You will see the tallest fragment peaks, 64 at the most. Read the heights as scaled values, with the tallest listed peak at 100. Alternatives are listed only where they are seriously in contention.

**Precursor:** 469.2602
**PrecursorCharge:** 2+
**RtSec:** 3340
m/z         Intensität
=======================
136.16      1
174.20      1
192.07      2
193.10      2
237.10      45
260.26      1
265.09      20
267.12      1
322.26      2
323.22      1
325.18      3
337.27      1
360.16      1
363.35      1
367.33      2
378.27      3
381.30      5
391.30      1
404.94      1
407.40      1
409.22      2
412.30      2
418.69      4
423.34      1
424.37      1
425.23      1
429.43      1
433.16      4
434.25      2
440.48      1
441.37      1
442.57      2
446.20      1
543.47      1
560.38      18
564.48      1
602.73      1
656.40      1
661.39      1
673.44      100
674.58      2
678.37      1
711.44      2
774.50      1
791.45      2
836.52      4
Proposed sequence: YTIHYLK
Probability correct: 98%
Formula: C46H68N10O11 | Monoisotopic mass: 936.5069 Da | Error: -1.1 ppm | Backbone bonds with an ion: 2 of 6 | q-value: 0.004 | Measured neutral mass: 936.506 Da | Order taken from the database: Y1-T2, H4-K7
Peak assignments:
560.38 → y4
673.44 → y5 +I
265.09 → b2 +YT
378.27 → b3 +I
237.10 → a2
674.58 → y5+i

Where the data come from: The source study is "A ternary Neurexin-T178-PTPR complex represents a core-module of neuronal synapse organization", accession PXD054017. The study's record names Mus musculus and Rattus norvegicus. Cleaved with trypsin. The experiment used CID for fragmentation. MS2 resolution: low (0.5 m/z tolerance).